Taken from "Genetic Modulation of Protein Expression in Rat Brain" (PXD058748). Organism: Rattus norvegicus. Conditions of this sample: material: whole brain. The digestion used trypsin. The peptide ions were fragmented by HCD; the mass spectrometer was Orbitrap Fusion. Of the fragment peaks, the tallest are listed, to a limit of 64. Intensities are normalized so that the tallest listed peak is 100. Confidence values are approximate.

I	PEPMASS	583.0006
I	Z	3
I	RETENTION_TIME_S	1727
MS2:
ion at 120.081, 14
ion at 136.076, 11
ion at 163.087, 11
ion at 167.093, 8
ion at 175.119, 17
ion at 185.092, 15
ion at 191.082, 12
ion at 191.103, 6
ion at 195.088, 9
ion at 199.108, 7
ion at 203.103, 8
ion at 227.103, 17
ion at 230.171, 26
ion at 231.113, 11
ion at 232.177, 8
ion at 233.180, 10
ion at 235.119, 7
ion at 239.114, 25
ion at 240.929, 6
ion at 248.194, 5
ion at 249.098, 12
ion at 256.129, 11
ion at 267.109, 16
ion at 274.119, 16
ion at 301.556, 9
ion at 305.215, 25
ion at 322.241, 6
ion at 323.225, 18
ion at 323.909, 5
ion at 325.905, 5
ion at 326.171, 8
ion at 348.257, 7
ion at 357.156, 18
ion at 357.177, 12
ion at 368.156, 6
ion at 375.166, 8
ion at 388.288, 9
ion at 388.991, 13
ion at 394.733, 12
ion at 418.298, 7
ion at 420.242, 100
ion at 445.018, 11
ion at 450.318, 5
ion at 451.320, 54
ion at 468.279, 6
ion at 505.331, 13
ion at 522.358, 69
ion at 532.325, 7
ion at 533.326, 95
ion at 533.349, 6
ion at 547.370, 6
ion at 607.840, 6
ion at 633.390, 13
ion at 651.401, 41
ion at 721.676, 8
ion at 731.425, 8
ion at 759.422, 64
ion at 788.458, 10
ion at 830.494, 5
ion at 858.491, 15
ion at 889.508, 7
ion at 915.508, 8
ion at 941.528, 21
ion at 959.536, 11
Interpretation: [TMTpro]-DIPEVTHEAK[TMTpro] (99%)
Elemental formula: C65[13C]14H129N15[15N]4O24 | Precursor mass error: -0.5 ppm | Explained intensity: 63% | Bonds covered: 8 of 9 | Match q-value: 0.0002 | Measured neutral mass: 1745.980 Da
Marked peaks: int PE-CO = 199.11 | int PE = 227.10 | int TH = 239.11 | int HE-H2O = 249.10 | int HE = 267.11 | cleaved tag = 305.22 | int PEV = 326.17 | int THE = 368.16 | y4 2+ = 394.73 | b1 = 420.24 | y1 = 451.32 | a2 = 505.33 | y2 = 522.36 | b2 = 533.33 | y8 2+ = 607.84 | y3-H2O = 633.39 | y3 = 651.40 | a4 = 731.43 | b4 = 759.42 | y4 = 788.46 | a5 = 830.49 | b5 = 858.49 | y5 = 889.51 | b6-H2O = 941.53 | b6 = 959.54